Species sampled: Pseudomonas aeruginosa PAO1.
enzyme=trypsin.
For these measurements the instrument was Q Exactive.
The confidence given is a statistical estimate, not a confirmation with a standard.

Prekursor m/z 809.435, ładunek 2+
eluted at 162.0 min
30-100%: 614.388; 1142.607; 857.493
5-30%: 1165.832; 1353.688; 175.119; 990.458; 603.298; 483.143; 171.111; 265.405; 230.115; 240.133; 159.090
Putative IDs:
#1 VASAFGIDGWPVTAVK	fairly high
Chemical formula: C76H116N18O21; Monoisotopic mass: 1616.8562 Da; Explained intensity: 59%; Bond coverage: 4 of 15; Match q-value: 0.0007; Protein: Beta-ketoacyl-[acyl-carrier-protein] synthase FabY (fabY, Q9HU15); Precursor neutral mass: 1616.855 Da; Order not fixed by the main ion series: V1-A2, S3-F5, G6-D8, G9-W10, P11-K16
Peak identities: 614.39 y6+; 1142.61 y11+; 857.49 y8+; 171.11 b2+; 230.12 internal-ASA; 240.13 b3-H2O+; 159.09 immonium W